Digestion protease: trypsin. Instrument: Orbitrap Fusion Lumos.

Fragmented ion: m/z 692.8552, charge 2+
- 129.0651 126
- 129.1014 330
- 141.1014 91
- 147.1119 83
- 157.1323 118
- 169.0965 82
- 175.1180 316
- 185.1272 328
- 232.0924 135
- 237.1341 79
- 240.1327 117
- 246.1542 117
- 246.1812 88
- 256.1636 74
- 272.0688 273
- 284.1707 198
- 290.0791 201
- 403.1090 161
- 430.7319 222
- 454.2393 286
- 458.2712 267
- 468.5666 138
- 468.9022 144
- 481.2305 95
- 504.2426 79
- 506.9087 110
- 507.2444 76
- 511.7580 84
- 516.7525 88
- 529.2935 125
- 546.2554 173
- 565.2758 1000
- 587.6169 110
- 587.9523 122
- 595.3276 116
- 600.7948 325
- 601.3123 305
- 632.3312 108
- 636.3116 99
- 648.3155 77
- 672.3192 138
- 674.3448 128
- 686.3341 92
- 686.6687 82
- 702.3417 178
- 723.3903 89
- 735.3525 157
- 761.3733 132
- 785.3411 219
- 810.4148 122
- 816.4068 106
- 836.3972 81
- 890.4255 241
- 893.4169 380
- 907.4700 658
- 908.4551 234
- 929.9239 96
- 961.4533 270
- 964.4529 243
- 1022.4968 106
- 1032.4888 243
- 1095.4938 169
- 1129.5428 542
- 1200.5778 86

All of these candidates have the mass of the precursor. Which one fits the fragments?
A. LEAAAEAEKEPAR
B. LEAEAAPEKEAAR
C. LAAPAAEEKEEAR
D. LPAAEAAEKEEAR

C. b and y ions that find a matching peak: 3 for A, 3 for B, 17 for C and 8 for D.

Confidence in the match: 0.99
Labelled peaks: y10 2+ at 565.2758 | y10 at 1129.5428 | b2 at 185.1272 | y11 2+ at 600.7948 | y1 at 175.1180 | y8 at 961.4533 | y9 at 1032.4888 | y7 at 890.4255 | y6 at 761.3733 | a2 at 157.1323 | y2 at 246.1542 | int. AAP at 240.1327 | y5 at 632.3312 | y12 2+ at 636.3116 | y8 2+ at 481.2305 | y9 2+ at 516.7525 | y11 at 1200.5778 | y4 at 504.2426 | b3 at 256.1636